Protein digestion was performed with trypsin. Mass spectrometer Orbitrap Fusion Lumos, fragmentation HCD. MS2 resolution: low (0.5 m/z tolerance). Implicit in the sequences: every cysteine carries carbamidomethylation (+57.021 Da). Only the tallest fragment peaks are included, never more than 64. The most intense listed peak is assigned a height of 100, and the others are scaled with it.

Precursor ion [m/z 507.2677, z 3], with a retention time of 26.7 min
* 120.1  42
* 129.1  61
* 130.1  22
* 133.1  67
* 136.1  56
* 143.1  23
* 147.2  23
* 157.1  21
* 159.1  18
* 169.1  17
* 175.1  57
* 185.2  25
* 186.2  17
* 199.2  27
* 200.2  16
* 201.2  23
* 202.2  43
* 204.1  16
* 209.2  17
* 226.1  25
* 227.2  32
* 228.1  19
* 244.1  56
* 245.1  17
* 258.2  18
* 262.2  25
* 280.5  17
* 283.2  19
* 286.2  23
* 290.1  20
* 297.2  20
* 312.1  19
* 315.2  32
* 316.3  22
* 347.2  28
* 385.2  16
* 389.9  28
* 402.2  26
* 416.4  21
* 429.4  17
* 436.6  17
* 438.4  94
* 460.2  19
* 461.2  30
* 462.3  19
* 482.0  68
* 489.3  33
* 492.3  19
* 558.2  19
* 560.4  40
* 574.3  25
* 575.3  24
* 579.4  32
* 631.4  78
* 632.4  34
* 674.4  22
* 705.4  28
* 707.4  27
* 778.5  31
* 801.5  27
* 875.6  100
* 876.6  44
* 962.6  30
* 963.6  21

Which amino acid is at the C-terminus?
Arginine [R].

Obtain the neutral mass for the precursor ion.
1518.781 Da, found by subtracting 1.00728 from the m/z and multiplying the difference by 3.

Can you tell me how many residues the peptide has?
It contains 13 residues.

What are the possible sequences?
DQSNLSPAQYLKR (99%)

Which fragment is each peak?
imm. Y 136.1
y1-H2O 157.1
y1 175.1
b2-H2O 226.1
b2 244.1
y2-NH3 286.2
y6++ 389.9
y3 416.4
y7++ 438.4
y8++ 482.0
b5 558.2
y4 579.4
y5 707.4
y6 778.5
y7 875.6
y7 isotope 876.6
y8 962.6
y8 isotope 963.6

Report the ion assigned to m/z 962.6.
The identity of the m/z 962.6 peak is y8: the last 8 residues (SPAQYLKR), charge 1+.

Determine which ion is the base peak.
The identity of the m/z 875.6 peak is y7: the last 7 residues (PAQYLKR), charge 1+.

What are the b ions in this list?
b2 and b5.